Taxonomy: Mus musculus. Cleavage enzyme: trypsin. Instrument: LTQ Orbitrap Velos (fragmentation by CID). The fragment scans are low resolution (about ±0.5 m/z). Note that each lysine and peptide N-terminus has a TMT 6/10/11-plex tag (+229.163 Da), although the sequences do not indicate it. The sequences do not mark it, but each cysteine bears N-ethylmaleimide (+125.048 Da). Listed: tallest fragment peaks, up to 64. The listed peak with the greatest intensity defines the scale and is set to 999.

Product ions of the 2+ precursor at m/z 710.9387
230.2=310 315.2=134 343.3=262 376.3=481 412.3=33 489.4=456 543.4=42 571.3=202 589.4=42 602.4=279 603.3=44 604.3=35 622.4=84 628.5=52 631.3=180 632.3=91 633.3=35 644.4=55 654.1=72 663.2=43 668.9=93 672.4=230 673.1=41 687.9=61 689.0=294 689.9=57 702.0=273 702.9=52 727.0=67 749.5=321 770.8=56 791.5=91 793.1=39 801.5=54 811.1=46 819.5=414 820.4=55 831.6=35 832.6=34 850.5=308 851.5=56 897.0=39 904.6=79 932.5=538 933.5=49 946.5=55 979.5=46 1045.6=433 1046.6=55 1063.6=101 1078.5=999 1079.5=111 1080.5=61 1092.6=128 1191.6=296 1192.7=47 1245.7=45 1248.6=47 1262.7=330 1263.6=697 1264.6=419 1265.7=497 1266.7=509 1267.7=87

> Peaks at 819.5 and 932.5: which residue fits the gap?
The residue matching the gap of 113.0 is leucine or isoleucine (L/I), residue mass 113.1.

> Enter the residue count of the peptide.
A total of 7 residues.

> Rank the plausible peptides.
* LCTFILK [99%]

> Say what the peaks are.
ion	m/z
a1	315.2
b1	343.3
y1	376.3
y2	489.4
a2	543.4
b2	571.3
y3	602.4
y3 isotope	603.3
a3	644.4
b3	672.4
precursor-H2O++	702.0
y4	749.5
a4	791.5
b4-H2O	801.5
b4	819.5
b4 isotope	820.4
y5	850.5
y5 isotope	851.5
a5	904.6
b5	932.5
b5 isotope	933.5
b6	1045.6
b6 isotope	1046.6
y6	1078.5
y6 isotope	1079.5

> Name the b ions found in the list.
b1, b2, b3, b4, b5 and b6.